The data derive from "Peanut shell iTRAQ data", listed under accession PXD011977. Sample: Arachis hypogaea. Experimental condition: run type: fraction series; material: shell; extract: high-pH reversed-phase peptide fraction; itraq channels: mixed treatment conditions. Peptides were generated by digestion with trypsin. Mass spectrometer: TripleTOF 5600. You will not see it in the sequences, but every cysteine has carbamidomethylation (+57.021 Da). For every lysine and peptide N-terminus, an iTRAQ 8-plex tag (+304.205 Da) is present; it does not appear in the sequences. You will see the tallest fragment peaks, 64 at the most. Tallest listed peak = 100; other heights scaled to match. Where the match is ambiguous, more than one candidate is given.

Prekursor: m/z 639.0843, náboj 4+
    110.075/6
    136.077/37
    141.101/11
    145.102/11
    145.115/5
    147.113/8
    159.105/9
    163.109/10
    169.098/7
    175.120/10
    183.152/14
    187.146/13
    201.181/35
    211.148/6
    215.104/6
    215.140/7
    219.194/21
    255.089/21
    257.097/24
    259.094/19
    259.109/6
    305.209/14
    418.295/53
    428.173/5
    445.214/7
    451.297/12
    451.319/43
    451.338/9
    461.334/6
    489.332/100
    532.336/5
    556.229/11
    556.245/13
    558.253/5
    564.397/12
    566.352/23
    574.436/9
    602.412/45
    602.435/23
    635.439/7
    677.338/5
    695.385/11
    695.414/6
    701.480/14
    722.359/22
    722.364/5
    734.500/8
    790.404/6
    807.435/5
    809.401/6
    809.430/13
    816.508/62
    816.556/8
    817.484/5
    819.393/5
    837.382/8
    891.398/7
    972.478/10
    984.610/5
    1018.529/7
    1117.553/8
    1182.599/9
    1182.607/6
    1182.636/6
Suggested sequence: LAIVDPASGDQPLYNEDK
Reliability: very strong, 99%
Molecular formula: C99[13C]14H181N27[15N]2O37; Monoisotopic mass: 2552.3584 Da; Intensity explained: 50%; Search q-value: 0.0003; Neutral mass: 2552.308 Da
Peak identities:
451.319	y1+
566.352	y2+
695.385	y3+
809.430	y4+
972.478	y5+
1182.636	y7+
418.295	b1+
489.332	b2+
602.412	b3+
701.480	b4+
816.508	b5+
984.610	b7+
461.334	a2+
141.101	int. PA-CO
169.098	int. PA
215.104	int. VD
428.173	int. PASGD
136.077	Y immonium
305.209	tag ion